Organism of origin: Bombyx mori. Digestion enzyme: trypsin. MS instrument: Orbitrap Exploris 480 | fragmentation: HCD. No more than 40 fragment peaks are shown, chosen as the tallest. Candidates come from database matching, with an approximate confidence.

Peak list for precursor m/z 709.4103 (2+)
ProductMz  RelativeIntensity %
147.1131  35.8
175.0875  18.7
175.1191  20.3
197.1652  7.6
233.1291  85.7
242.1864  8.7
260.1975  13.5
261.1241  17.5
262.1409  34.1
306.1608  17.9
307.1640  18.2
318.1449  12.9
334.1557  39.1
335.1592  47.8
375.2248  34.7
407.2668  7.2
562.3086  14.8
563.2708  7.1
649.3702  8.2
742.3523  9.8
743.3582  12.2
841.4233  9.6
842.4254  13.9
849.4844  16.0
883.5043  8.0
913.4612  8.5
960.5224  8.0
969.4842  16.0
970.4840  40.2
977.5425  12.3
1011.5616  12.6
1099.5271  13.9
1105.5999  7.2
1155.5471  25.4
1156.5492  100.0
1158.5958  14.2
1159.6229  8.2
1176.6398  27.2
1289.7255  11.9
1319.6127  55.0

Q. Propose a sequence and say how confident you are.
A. KLAQQSLNQFLK, 0.99

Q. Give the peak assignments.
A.
| m/z | ion |
|---|---|
| 147.1131 | y1 |
| 260.1975 | y2 |
| 407.2668 | y3 |
| 649.3702 | y5 |
| 849.4844 | y7 |
| 977.5425 | y8 |
| 1105.5999 | y9 |
| 1176.6398 | y10 |
| 1289.7255 | y11 |
| 242.1864 | b2 |
| 883.5043 | b8 |
| 1011.5616 | b9 |
| 960.5224 | y8-NH3 |
| 1159.6229 | y10-NH3 |